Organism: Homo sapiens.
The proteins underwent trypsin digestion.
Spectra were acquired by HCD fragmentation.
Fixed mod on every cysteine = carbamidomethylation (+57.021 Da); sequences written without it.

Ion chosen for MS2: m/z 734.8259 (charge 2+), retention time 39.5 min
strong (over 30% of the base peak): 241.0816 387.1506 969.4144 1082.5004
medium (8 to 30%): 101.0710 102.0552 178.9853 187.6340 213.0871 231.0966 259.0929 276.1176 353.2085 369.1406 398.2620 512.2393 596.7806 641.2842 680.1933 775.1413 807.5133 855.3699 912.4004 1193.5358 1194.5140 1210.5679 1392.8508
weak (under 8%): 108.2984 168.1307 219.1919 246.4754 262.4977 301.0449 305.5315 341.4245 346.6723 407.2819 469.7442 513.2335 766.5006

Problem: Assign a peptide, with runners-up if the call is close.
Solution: (+42.01)-SEQLGGDVESYDK
Match confidence: very high, 99%
Competing matches: none

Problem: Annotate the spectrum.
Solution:
immonium Q: 101.0710
a1+: 102.0552
a2+: 231.0966
b2-H2O+: 241.0816
b2+: 259.0929
b3-H2O+: 369.1406
b3+: 387.1506
y4+: 512.2393
y11-H2O++: 596.7806
y5+: 641.2842
y7+: 855.3699
y8+: 912.4004
y9+: 969.4144
y10+: 1082.5004
y11-NH3+: 1193.5358
y11+: 1210.5679

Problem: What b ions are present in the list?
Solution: b2 and b3.

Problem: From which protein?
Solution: Mucin-5B (MUC5B, Q9HC84), residues 1520 to 1532.

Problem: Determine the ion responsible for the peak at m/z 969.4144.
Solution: mz=969.4144; ion=y9+; description=the last 9 residues (GGDVESYDK), charge 1+

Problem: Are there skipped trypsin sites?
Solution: It has none.